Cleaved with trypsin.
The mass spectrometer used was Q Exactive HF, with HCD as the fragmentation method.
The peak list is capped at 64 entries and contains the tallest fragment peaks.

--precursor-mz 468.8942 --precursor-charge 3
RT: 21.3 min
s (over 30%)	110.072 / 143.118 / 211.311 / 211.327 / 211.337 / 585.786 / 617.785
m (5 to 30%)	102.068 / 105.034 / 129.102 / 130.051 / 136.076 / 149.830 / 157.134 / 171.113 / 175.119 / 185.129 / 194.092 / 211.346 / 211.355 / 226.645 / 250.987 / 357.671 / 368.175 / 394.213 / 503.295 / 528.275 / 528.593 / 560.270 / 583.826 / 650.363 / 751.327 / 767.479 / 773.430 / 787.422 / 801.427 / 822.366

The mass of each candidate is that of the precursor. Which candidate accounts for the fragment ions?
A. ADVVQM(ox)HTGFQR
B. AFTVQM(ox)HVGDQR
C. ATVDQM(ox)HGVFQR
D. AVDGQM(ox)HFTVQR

AVDGQM(ox)HFTVQR (D). b and y ion matches: 2 for A, 1 for B, 1 for C and 8 for D.

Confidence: 99%
Interpreted peaks: 110.072 [immonium H]; 143.118 [a2]; 171.113 [b2]; 175.119 [y1]; 394.213 [y6++]; 503.295 [y4]; 528.275 [y9-CH4SO++]; 560.270 [y9++]; 585.786 [y10-CH4SO++]; 617.785 [y10++]; 650.363 [y5]; 787.422 [y6]